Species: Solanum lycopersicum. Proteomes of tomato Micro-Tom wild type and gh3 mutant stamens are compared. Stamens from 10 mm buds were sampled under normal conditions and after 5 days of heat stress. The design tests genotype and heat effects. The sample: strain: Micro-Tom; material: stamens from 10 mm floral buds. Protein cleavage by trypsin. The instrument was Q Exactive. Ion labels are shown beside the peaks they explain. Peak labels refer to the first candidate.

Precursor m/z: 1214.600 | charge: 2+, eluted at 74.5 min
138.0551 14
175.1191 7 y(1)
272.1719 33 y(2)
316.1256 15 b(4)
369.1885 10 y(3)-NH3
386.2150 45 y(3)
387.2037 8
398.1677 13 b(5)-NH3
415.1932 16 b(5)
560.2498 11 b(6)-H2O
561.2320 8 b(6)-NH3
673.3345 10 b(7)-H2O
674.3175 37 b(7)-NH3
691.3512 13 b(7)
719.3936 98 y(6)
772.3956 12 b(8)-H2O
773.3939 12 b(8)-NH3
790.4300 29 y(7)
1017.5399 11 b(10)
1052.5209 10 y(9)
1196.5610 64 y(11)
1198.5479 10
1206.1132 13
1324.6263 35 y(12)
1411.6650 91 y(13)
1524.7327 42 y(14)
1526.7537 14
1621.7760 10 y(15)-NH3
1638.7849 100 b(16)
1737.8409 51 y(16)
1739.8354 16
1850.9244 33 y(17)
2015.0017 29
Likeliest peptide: SGNGVYLVNLSQGSMMAPHVNPR
Match probability: 99%
Next best: none close
Modified residues: none
Theoretical neutral mass: 2427.1787 Da
Backbone bonds with an ion: 14 of 22
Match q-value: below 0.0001
Precursor neutral mass: 2427.185 Da
Residues the ladder does not order: S1-G4, V8-N9, G13-S14, P18-V20